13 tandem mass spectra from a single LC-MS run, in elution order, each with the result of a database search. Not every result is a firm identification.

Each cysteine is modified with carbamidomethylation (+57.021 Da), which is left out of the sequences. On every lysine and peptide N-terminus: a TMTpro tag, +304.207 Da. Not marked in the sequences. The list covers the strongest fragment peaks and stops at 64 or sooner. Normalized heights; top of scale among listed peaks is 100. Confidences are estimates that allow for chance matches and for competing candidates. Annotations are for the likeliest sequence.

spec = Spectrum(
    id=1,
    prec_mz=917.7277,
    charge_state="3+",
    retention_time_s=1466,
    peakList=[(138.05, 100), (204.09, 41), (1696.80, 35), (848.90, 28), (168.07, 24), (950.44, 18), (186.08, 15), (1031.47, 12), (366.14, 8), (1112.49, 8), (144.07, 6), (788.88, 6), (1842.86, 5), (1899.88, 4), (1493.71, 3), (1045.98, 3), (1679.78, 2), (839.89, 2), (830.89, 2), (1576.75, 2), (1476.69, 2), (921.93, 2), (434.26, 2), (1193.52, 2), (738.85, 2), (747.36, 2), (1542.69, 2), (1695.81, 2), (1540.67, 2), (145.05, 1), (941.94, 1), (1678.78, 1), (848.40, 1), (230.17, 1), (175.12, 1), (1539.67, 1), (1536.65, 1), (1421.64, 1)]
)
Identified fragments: 175.12 = y1+, 434.26 = b1+, 950.44 = b5-H2O+, 138.05 = oxonium HexNAc fragment, 144.07 = oxonium HexNAc fragment, 168.07 = oxonium HexNAc-2H2O, 186.08 = oxonium HexNAc-H2O, 204.09 = oxonium HexNAc, 366.14 = oxonium HexHexNAc, 747.36 = Y0++, 848.90 = Y1++, 1031.47 = Y3++, 1112.49 = Y4++, 1193.52 = Y5++, 1493.71 = Y0+, 1696.80 = Y1+, 1899.88 = Y2+
Best hit: EEQYNSTYR with an N-glycan of about 1257 Da, composition not settled (confidence 0.90)

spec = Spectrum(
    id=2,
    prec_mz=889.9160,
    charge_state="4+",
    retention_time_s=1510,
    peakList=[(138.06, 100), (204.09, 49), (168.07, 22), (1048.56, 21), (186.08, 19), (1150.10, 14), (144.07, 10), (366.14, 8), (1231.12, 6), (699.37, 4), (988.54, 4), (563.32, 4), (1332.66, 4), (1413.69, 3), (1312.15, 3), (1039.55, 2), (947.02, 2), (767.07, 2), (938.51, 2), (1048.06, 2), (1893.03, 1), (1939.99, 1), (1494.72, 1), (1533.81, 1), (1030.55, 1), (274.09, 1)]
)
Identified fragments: -
Best hit: unknown

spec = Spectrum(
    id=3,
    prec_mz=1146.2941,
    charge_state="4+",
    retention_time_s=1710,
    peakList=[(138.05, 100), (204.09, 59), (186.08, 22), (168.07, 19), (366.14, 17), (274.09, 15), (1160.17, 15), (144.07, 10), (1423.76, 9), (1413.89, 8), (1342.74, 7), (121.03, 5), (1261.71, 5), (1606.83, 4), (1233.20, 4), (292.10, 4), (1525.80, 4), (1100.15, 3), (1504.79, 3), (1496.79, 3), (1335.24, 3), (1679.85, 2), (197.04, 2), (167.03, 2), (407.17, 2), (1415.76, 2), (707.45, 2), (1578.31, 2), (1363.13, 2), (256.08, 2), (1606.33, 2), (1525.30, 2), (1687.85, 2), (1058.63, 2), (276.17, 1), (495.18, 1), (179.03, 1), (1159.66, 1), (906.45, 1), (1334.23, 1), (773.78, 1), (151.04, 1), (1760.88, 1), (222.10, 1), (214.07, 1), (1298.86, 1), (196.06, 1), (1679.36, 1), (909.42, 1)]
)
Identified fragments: 276.17 = y2+, 1298.86 = b3+, 1413.89 = b4+, 707.45 = b4++, 138.05 = oxonium HexNAc fragment, 144.07 = oxonium HexNAc fragment, 168.07 = oxonium HexNAc-2H2O, 186.08 = oxonium HexNAc-H2O, 204.09 = oxonium HexNAc, 274.09 = oxonium NeuAc-H2O, 292.10 = oxonium NeuAc, 366.14 = oxonium HexHexNAc, 773.78 = Y1+++, 1058.63 = Y0++, 1160.17 = Y1++, 1233.20 = Y1+Fuc++, 1261.71 = Y2++, 1342.74 = Y3++, 1423.76 = Y4++, 1504.79 = Y5++
Best hit: KKEDALN[Glycan:HexNAc6Hex5Fuc1NeuAc1]ETR (confidence 0.90)

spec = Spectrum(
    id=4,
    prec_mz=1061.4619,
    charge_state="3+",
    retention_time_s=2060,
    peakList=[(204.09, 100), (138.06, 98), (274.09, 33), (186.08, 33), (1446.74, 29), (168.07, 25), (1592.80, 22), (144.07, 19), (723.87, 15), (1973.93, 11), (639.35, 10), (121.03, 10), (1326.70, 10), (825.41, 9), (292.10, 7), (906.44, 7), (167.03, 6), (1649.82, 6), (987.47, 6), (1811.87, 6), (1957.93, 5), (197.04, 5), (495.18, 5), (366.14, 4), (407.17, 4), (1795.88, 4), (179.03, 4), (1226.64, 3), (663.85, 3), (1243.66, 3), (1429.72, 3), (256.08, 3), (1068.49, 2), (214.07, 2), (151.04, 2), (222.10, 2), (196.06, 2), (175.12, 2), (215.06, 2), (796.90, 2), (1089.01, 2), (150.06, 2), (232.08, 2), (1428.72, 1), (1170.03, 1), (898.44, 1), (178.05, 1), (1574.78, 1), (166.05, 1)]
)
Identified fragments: 175.12 = y1+, 639.35 = y5+, 138.06 = oxonium HexNAc fragment, 144.07 = oxonium HexNAc fragment, 168.07 = oxonium HexNAc-2H2O, 186.08 = oxonium HexNAc-H2O, 204.09 = oxonium HexNAc, 274.09 = oxonium NeuAc-H2O, 292.10 = oxonium NeuAc, 366.14 = oxonium HexHexNAc, 723.87 = Y1++, 796.90 = Y1+Fuc++, 825.41 = Y2++, 898.44 = Y2+Fuc++, 906.44 = Y3++, 987.47 = Y4++, 1068.49 = Y5++, 1243.66 = Y0+, 1446.74 = Y1+, 1592.80 = Y1+Fuc+, 1649.82 = Y2+, 1795.88 = Y2+Fuc+, 1811.87 = Y3+, 1973.93 = Y4+
Best hit: AN[Glycan:HexNAc5Hex3Fuc1NeuAc1]DTSYIR (confidence 0.90)

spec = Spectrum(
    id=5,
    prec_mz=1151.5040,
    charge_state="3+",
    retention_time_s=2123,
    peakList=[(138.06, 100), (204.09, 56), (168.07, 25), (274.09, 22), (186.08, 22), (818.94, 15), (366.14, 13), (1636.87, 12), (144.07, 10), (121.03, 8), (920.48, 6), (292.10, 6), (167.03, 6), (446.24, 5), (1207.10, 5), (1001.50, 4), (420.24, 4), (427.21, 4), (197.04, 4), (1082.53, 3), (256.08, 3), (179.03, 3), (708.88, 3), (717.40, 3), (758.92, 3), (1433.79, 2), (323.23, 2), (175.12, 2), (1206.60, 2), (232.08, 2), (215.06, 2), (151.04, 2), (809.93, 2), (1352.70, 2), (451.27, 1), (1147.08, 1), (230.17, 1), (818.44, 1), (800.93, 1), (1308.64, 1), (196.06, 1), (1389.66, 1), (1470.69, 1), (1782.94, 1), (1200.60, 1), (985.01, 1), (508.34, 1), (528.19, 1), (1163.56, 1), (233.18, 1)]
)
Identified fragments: -
Best hit: none found

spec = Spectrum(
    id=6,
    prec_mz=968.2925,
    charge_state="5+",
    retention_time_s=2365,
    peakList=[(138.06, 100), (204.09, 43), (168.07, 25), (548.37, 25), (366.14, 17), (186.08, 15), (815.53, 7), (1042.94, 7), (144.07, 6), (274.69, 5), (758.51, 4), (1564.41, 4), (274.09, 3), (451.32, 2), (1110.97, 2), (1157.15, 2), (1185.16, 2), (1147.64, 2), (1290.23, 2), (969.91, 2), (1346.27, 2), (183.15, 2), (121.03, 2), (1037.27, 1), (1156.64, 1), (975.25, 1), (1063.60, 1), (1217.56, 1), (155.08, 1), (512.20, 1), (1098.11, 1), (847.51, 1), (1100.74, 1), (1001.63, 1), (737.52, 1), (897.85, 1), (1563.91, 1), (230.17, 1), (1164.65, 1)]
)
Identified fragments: 451.32 = y1+, 548.37 = y2+, 274.69 = y2++, 758.51 = y4+, 815.53 = y5+, 1001.63 = y7+, 737.52 = b1+, 1100.74 = b4+, 138.06 = oxonium HexNAc fragment, 144.07 = oxonium HexNAc fragment, 168.07 = oxonium HexNAc-2H2O, 186.08 = oxonium HexNAc-H2O, 204.09 = oxonium HexNAc, 274.09 = oxonium NeuAc-H2O, 366.14 = oxonium HexHexNAc, 975.25 = Y0+++, 1042.94 = Y1+++, 1164.65 = Y3+++, 1563.91 = Y1++, 155.08 = GP internal, 1564.41 = Y1++ isotope
Best hit: KLHINHNNLTESVGPLPK with an N-glycan of about 1914 Da, composition not settled (confidence 0.90)

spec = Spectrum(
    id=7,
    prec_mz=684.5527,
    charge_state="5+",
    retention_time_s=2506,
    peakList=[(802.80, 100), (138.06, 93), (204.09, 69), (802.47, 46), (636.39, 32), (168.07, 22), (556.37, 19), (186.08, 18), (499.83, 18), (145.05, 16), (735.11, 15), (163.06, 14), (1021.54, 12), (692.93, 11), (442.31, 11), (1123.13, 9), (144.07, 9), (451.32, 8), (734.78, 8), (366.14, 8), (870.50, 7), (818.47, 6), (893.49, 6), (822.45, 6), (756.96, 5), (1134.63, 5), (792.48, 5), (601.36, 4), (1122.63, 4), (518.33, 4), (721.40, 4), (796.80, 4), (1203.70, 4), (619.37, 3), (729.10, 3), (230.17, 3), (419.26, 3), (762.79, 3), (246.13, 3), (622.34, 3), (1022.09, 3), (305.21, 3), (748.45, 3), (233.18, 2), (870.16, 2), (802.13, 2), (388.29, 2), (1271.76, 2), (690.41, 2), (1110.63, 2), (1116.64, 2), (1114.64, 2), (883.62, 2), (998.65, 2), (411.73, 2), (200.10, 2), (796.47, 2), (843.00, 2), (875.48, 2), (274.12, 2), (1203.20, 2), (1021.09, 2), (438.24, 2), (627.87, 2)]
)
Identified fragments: 451.32 = y1+, 883.62 = y2+, 442.31 = y2++, 998.65 = y3+, 499.83 = y3++, 556.37 = y4++, 1271.76 = y5+, 636.39 = y5++, 692.93 = y6++, 756.96 = y7++, 792.48 = y8++, 843.00 = y9++, 419.26 = b1+, 518.33 = b2+, 619.37 = b3+, 690.41 = b4+, 818.47 = b5+, 627.87 = y5-NH3++, 748.45 = y7-NH3++, 601.36 = b3-H2O+, 138.06 = oxonium HexNAc fragment, 144.07 = oxonium HexNAc fragment, 168.07 = oxonium HexNAc-2H2O, 186.08 = oxonium HexNAc-H2O, 204.09 = oxonium HexNAc, 366.14 = oxonium HexHexNAc, 734.78 = Y0+++, 802.47 = Y1+++, 870.16 = Y2+++, 1203.20 = Y1++, 200.10 = AQ internal, 246.13 = IC-CO internal, 274.12 = IC internal, 305.21 = tag ion, 735.11 = Y0+++ isotope, 802.80 = Y1+++ isotope, 870.50 = Y2+++ isotope, 1203.70 = Y1++ isotope
Best hit: N[Glycan:HexNAc2Hex5]VTAQICIDKK (confidence 0.90)

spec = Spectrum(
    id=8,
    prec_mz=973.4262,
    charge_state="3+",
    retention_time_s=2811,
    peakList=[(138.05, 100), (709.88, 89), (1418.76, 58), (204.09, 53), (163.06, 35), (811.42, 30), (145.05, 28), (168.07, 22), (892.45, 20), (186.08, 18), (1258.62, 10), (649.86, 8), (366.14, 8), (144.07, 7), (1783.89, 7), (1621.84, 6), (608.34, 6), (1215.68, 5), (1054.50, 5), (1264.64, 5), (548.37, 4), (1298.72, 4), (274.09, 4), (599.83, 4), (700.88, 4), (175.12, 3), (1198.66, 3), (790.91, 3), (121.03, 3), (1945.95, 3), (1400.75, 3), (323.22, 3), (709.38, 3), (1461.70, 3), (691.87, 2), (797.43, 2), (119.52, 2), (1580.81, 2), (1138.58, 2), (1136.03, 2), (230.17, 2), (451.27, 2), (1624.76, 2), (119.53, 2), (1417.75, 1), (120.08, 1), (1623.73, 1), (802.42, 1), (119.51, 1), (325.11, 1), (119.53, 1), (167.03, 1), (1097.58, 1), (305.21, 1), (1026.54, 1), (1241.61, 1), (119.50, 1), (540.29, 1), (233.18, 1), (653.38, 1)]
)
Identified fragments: 175.12 = y1+, 540.29 = y4+, 653.38 = y5+, 797.43 = y7+, 138.05 = oxonium HexNAc fragment, 144.07 = oxonium HexNAc fragment, 168.07 = oxonium HexNAc-2H2O, 186.08 = oxonium HexNAc-H2O, 204.09 = oxonium HexNAc, 366.14 = oxonium HexHexNAc, 608.34 = Y0++, 709.88 = Y1++, 811.42 = Y2++, 892.45 = Y3++, 1054.50 = Y5++, 1215.68 = Y0+, 1418.76 = Y1+, 1621.84 = Y2+, 1783.89 = Y3+, 1945.95 = Y4+, 120.08 = immonium F, 305.21 = tag ion
Best hit: N[Glycan:HexNAc2Hex8]GSLFAFR (confidence 0.90)

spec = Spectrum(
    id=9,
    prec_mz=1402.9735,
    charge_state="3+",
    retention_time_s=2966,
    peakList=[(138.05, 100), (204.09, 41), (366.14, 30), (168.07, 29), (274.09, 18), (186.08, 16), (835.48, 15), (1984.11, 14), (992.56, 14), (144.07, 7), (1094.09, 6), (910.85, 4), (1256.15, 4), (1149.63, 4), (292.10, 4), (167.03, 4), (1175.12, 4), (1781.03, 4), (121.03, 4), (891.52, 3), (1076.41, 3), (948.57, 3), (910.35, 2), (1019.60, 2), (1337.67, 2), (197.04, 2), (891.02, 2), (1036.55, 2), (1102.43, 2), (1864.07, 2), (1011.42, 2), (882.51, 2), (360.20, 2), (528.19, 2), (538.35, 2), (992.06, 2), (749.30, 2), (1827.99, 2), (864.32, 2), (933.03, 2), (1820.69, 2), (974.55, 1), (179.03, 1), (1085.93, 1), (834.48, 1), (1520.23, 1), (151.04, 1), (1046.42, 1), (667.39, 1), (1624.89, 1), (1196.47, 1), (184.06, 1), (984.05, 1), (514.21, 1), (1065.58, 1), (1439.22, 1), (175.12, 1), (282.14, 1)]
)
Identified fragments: 538.35 = y2+, 667.39 = y3+, 835.48 = y5+, 948.57 = y6+, 1019.60 = y7+, 138.05 = oxonium HexNAc fragment, 144.07 = oxonium HexNAc fragment, 168.07 = oxonium HexNAc-2H2O, 186.08 = oxonium HexNAc-H2O, 204.09 = oxonium HexNAc, 274.09 = oxonium NeuAc-H2O, 292.10 = oxonium NeuAc, 366.14 = oxonium HexHexNAc, 528.19 = oxonium Hex2HexNAc, 891.02 = Y0++, 992.56 = Y1++, 1065.58 = Y1+Fuc++, 1094.09 = Y2++, 1175.12 = Y3++, 1256.15 = Y4++, 1781.03 = Y0+, 1984.11 = Y1+, 891.52 = Y0++ isotope
Best hit: N[Glycan:HexNAc5Hex6Fuc1NeuAc1]ETLALPAESK picked at isotope +1 (confidence 0.90)

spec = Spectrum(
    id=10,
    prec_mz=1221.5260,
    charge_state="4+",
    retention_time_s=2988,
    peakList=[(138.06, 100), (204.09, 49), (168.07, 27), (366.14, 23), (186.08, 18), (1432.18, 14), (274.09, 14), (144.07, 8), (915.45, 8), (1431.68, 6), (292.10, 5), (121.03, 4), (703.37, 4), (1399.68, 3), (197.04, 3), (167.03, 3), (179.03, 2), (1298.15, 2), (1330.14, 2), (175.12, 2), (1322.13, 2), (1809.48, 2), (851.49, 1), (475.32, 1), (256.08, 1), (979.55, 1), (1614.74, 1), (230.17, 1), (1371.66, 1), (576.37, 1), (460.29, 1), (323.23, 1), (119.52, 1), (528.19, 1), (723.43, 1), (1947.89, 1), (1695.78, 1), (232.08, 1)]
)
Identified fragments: 175.12 = y1+, 460.29 = y4+, 703.37 = y6+, 915.45 = y8+, 475.32 = b2+, 576.37 = b3+, 723.43 = b4+, 851.49 = b5+, 979.55 = b6+, 138.06 = oxonium HexNAc fragment, 144.07 = oxonium HexNAc fragment, 168.07 = oxonium HexNAc-2H2O, 186.08 = oxonium HexNAc-H2O, 204.09 = oxonium HexNAc, 366.14 = oxonium HexHexNAc, 528.19 = oxonium Hex2HexNAc, 1330.14 = Y0++, 1431.68 = Y1++, 1432.18 = Y1++ isotope
Best hit: GLTFQQNASSM[Oxidation]CVPDQDTAIR, glycosylated (about 2223 Da of glycan, composition uncertain), taking the precursor as the M+1 isotope peak (confidence 0.90)

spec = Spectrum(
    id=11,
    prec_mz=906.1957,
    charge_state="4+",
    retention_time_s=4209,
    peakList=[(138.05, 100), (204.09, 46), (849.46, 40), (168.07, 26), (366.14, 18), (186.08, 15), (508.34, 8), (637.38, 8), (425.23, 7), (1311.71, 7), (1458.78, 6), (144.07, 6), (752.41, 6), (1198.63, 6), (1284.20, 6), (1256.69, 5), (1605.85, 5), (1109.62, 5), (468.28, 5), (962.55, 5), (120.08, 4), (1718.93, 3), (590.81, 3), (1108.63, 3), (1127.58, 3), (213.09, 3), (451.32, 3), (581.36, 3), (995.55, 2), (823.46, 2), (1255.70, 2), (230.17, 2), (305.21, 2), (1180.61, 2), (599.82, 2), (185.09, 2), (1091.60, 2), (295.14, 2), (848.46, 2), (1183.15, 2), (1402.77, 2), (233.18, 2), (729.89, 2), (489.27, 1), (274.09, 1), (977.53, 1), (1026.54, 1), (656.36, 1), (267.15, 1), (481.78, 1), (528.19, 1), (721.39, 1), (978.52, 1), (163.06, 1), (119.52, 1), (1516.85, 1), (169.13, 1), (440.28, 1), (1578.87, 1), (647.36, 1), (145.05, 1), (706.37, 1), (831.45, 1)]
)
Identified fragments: -
Best hit: no peptide assigned

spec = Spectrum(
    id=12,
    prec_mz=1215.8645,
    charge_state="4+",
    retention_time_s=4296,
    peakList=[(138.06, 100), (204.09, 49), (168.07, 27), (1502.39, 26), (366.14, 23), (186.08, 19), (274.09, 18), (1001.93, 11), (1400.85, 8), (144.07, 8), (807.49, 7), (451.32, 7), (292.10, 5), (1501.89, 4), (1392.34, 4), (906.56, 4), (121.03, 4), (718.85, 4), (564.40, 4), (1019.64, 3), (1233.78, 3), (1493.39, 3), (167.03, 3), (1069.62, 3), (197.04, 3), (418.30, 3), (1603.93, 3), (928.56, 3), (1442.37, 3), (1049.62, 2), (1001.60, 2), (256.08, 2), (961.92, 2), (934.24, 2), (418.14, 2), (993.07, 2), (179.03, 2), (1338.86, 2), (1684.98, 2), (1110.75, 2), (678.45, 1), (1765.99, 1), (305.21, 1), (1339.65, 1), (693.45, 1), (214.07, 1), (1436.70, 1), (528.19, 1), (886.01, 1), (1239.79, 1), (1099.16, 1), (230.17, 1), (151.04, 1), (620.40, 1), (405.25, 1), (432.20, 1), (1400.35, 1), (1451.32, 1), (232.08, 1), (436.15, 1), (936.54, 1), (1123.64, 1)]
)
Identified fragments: 451.32 = y1+, 564.40 = y2+, 693.45 = y3+, 807.49 = y4+, 906.56 = y5+, 1019.64 = y6+, 1233.78 = y8+, 418.30 = b1+, 678.45 = b3+, 1110.75 = b4+, 1239.79 = b5+, 620.40 = b5++, 1338.86 = b6+, 138.06 = oxonium HexNAc fragment, 144.07 = oxonium HexNAc fragment, 168.07 = oxonium HexNAc-2H2O, 186.08 = oxonium HexNAc-H2O, 204.09 = oxonium HexNAc, 274.09 = oxonium NeuAc-H2O, 292.10 = oxonium NeuAc, 366.14 = oxonium HexHexNAc, 528.19 = oxonium Hex2HexNAc, 934.24 = Y0+++, 1001.93 = Y1+++, 1069.62 = Y2+++, 1123.64 = Y3+++, 1400.85 = Y0++, 1502.39 = Y1++, 1603.93 = Y2++, 1684.98 = Y3++, 1765.99 = Y4++, 305.21 = tag ion
Best hit: IFLKEVNDTLLVNELK plus an N-glycan near 2060 Da; its composition is open (confidence 0.90)

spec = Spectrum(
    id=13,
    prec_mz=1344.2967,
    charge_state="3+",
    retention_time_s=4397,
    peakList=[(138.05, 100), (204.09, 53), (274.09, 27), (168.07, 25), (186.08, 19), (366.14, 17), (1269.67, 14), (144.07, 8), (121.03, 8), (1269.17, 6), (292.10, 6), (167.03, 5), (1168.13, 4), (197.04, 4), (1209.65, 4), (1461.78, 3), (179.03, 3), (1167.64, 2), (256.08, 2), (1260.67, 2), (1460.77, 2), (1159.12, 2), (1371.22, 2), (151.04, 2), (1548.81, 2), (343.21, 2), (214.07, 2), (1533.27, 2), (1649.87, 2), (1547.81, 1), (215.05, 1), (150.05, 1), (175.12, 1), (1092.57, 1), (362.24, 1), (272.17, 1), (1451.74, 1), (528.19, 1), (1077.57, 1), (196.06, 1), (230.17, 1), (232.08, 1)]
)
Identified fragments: 175.12 = y1+, 272.17 = y2+, 343.21 = y3+, 1092.57 = y10+, 1460.77 = y14+, 1547.81 = y15+, 362.24 = b1+, 138.05 = oxonium HexNAc fragment, 144.07 = oxonium HexNAc fragment, 168.07 = oxonium HexNAc-2H2O, 186.08 = oxonium HexNAc-H2O, 204.09 = oxonium HexNAc, 366.14 = oxonium HexHexNAc, 528.19 = oxonium Hex2HexNAc, 1167.64 = Y0++, 1269.17 = Y1++, 1451.74 = Y3++, 1168.13 = Y0++ isotope, 1269.67 = Y1++ isotope, 1461.78 = y14+ isotope, 1548.81 = y15+ isotope
Best hit: GPNLTSPASITFTTGLEAPR with an N-glycan of about 1696 Da, composition not settled, taking the precursor as the M+1 isotope peak (confidence 0.90)

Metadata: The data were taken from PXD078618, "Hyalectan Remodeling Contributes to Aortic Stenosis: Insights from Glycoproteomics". The sample derives from Homo sapiens. Guanidine HCl extracts of valve leaflets; reduction, alkylation, trypsin/LysC digestion, C18 cleanup, TMTpro 16plex labelling, HILIC-Z glycopeptide enrichment into 16 fractions; nanoLC C18 on Orbitrap Ascend with HCD-alt-EThcD. Experimental condition: material: aortic valve leaflet; extract: guanidine HCl extract, glycopeptide enriched (HILIC-Z); multiplexed groups: control valve, noncalcified and calcified regions of diseased valve, pooled reference. Proteolytic enzyme: trypsin. Precursors were fragmented using HCD; instrument: Orbitrap Ascend.